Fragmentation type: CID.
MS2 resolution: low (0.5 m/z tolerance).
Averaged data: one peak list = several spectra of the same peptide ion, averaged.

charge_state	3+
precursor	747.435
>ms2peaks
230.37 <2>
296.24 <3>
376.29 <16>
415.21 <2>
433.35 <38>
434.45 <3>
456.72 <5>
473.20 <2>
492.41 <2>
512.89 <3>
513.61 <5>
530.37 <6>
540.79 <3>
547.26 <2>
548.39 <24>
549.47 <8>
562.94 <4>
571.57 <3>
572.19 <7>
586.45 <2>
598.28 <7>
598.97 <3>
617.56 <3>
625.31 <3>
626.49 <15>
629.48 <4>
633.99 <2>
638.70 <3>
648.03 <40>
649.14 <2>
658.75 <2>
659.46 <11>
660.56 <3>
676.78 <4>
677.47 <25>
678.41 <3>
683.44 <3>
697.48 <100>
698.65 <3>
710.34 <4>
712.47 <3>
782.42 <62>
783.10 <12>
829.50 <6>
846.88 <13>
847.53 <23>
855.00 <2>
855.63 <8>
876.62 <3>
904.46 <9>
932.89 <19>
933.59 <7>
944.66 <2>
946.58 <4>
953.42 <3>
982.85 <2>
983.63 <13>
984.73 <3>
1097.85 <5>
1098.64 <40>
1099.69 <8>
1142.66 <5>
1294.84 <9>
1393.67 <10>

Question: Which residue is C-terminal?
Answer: Lysine (K).

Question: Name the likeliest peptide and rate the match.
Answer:
#1 [TMT6plex]-IAVITQGADPVVVAEDGK[TMT6plex] (prob. 0.99)

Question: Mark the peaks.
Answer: 376.29 y1+; 433.35 y2+; 548.39 y3+; 677.47 y4+; 847.53 y6+; 946.58 y7+; 1142.66 y9+; 629.48 y10++; 626.49 b4+; 855.63 b6+; 983.63 b8+; 1098.64 b9+; 1294.84 b11+; 648.03 b11++; 697.48 b12++; 782.42 b14++; 846.88 b15++; 904.46 b16++; 932.89 b17++; 530.37 y3-H2O+; 659.46 y4-H2O+; 829.50 y6-H2O+; 562.94 y9-H2O++; 434.45 y2+ isotope; 549.47 y3+ isotope; 660.56 y4-H2O+ isotope; 678.41 y4+ isotope; 984.73 b8+ isotope; 1099.69 b9+ isotope

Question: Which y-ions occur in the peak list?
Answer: y1, y2, y3, y4, y6, y7, y9 and y10.

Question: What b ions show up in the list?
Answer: b4, b6, b8, b9, b11, b12, b14, b15, b16 and b17.

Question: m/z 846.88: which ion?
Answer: m/z 846.88 corresponds to b15++, i.e. the first 15 residues (IAVITQGADPVVVAE), charge 2+.